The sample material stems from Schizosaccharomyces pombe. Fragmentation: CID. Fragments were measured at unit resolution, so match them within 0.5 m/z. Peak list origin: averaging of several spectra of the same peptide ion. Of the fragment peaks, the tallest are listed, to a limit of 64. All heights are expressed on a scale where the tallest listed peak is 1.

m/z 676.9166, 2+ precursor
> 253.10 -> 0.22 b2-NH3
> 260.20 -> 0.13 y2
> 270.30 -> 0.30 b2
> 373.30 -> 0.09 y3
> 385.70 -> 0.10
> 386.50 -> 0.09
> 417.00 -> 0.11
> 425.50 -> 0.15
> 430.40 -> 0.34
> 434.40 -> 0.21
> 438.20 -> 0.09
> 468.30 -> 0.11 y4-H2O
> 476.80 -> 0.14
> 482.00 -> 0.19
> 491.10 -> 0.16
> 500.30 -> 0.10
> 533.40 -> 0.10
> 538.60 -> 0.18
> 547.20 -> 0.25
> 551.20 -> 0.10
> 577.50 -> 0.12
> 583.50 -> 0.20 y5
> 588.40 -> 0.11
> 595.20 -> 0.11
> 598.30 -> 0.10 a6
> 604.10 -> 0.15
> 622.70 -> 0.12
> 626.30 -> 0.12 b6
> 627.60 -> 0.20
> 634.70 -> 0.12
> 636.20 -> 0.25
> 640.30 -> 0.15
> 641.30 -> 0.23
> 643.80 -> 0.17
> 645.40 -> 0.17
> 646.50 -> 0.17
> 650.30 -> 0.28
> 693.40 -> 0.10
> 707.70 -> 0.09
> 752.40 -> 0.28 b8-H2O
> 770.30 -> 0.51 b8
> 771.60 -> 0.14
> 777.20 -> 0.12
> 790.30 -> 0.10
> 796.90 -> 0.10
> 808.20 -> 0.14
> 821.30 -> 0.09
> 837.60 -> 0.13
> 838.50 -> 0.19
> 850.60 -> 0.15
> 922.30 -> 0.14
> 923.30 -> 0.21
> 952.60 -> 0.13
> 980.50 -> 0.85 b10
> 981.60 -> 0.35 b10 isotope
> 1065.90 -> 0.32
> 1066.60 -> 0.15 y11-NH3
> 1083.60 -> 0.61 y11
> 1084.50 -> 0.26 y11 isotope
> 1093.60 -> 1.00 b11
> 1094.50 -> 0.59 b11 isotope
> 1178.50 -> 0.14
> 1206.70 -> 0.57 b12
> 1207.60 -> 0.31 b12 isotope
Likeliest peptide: LRPSTAGSPILIK
P(correct): 0.99
Modifications: none
Elemental formula: C61H109N17O17
Explained intensity: 49%
From protein: Protein urg3 (urg3, Q9US42)
Residues: 381-393
Species: Schizosaccharomyces pombe
Stretches of unproven order: L1-R2, P3-A6, G7-S8, P9-I10